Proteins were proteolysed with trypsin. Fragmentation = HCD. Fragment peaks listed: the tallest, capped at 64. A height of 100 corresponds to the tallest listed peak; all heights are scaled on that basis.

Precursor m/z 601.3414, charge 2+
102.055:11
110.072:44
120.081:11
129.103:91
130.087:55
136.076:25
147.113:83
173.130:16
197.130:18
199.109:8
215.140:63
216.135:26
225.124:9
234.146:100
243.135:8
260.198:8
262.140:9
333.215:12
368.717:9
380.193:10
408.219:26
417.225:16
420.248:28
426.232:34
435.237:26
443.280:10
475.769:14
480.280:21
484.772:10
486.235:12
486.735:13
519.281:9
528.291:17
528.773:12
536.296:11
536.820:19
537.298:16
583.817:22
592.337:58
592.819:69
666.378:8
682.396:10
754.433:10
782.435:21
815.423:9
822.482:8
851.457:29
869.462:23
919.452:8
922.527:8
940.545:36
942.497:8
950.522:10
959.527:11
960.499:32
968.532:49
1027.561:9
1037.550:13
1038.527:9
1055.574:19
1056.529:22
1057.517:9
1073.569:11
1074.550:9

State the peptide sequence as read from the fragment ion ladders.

The precursor ion (m/z 601.3414, charge 2+) has a neutral mass of 1200.668 Da.

Series: y; read from: C-terminus; start: water plus a proton (19.018):
y1 147.113: +128.095 = K
y2 234.146: +87.033 = S
y3 333.215: +99.069 = V
y4 420.248: +87.033 = S
y6 666.378: +246.130 = possibly F + V (order not shown)
y7 822.482: +156.104 = R
Mass difference, last y ion to MH+: 379.19 = residues left unassigned

b ions, from the N-terminus, starting at a proton (1.007):
b2 243.135: +242.128 = possibly E + L/I, or K + N (order not shown)
b3 380.193: +137.058 = H
b4 536.296: +156.103 = R
b6 782.435: +246.139 = possibly F + V (order not shown)
b7 869.462: +87.027 = S
b8 968.532: +99.070 = V
b9 1055.574: +87.042 = S
Delta mass, final b ion to full peptide (MH+ minus water): 128.09 = K

So far the sequence reads <242.128>HR<246.139>SVSK, with masses in place of the unread parts.

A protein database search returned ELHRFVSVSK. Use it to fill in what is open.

- EL: calculated 242.127, observed 242.128
- FV: calculated 246.137, observed 246.139
The whole peptide comes to 1200.662 Da, against 1200.668 measured.

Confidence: 0.99
Labelled peaks:
y1 +K 147.11
y2 +S 234.15
y3 +V 333.22
y4 +S 420.25
y6 +FV 666.38
y7 +R 822.48
y8 2+ +H 480.28
y9 2+ +L 536.82
b2 +EL 243.14
b3 +H 380.19
b4 +R 536.30
b6 +FV 782.44
b7 +S 869.46
b7 2+ 435.24
b8 +V 968.53
b8 2+ 484.77
b9 +S 1055.57
b9 2+ 528.29
y1-H2O 129.10
y1-NH3 130.09
y2-H2O 216.14
b2-H2O 225.12
b7-H2O 851.46
b7-H2O 2+ 426.23
b8-H2O 950.52
b8-H2O 2+ 475.77
b9-H2O 1037.55
b9-H2O 2+ 519.28
a1 102.06
a2 215.14
a8 940.55
precursor-H2O 2+ 592.34
H immonium 110.07
F immonium 120.08